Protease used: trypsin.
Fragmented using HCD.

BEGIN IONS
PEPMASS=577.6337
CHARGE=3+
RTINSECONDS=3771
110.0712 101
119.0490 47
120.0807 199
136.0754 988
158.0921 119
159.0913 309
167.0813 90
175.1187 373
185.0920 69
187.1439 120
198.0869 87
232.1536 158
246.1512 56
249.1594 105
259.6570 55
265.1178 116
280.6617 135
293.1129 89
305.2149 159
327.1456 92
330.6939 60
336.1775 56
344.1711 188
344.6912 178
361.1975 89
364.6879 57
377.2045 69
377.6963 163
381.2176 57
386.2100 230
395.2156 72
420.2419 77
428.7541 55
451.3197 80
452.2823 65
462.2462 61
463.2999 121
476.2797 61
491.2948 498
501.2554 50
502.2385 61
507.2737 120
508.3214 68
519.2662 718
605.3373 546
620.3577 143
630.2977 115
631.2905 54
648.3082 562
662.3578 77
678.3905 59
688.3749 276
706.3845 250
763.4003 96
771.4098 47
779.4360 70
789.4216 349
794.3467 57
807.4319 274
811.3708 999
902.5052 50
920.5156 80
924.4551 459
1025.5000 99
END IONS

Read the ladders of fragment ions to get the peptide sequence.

At charge 3+, a precursor m/z of 577.6337 gives a neutral mass of 1729.879 Da.

Here is the y series, read from the C-terminus and starting from water plus a proton (19.018):
y1 175.1187: +156.1009 = R
y2 361.1975: +186.0788 = W
y3 462.2462: +101.0487 = T
y4 519.2662: +57.0200 = G
y5 648.3082: +129.0420 = E
y6 811.3708: +163.0626 = Y
y7 924.4551: +113.0843 = L/I
y8 1025.5000: +101.0449 = T
MH+ exceeds the last y ion by 705.39, corresponding to a stretch that the mass alone does not identify

We read the b series from the N-terminus, starting from a proton (1.007):
b1 491.2948: +490.2875 = W with the terminal +304.21
b2 605.3373: +114.0425 = N
b3 706.3845: +101.0472 = T
b4 807.4319: +101.0474 = T
b5 920.5156: +113.0837 = L/I

Sequence matched: (tmtpro)-WNTTLYEGTWR (theoretical mass 1729.875 Da). The steps do not tell L from I, so the letters chosen there are not shown by the ladders.

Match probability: 99%
Fragment assignments: Imm-Y (136.0754), y1-NH3 (158.0921), Imm-W (159.0913), y1 (175.1187), int(YE-CO) (265.1178), int(YE) (293.1129), tag ion (305.2149), y2-NH3 (344.1711), y2 (361.1975), y3 (462.2462), a1 (463.2999), b1 (491.2948), y4-H2O (501.2554), y4-NH3 (502.2385), y4 (519.2662), b2 (605.3373), y5-H2O (630.2977), y5 (648.3082), a3 (678.3905), b3-H2O (688.3749), b3 (706.3845), a4 (779.4360), b4-H2O (789.4216), y6-NH3 (794.3467), b4 (807.4319), y6 (811.3708), b5-H2O (902.5052), b5 (920.5156), y7 (924.4551), y8 (1025.5000)